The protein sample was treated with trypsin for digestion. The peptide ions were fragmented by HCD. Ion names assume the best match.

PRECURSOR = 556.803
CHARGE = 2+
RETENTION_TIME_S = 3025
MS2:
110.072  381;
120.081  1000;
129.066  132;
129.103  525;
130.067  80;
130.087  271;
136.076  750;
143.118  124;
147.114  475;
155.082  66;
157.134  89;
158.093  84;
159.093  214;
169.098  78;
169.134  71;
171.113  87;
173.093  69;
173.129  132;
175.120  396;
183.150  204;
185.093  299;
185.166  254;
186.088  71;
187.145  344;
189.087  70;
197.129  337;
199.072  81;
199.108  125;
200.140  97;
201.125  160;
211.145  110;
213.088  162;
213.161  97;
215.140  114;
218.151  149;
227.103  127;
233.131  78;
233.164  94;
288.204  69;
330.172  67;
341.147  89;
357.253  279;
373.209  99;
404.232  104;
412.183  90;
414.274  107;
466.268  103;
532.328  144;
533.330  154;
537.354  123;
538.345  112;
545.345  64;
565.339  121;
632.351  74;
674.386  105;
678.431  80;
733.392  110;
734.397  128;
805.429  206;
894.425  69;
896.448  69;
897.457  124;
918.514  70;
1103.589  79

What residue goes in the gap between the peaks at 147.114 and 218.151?
For a gap of 71.037, the match is alanine (A), with residue mass 71.037.

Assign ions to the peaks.
120.081: imm(F) | 129.103: y1-H2O | 130.087: y1-NH3 | 147.114: y1 | 189.087: a2 | 199.072: b2-H2O | 200.140: y2-H2O | 201.125: y2-NH3 | 218.151: y2 | 466.268: y4 | 565.339: y5

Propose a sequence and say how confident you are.
ESAFIVTFAK
Confidence in the match: secure, 99%
Other possibilities: none found

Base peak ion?
At m/z 120.081: imm(F), corresponding to the immonium ion of phenylalanine.

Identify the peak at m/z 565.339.
The ion y5 gives the peak at m/z 565.339; it corresponds to the last 5 residues (VTFAK), charge 1+.

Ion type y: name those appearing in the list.
y1, y2, y4 and y5.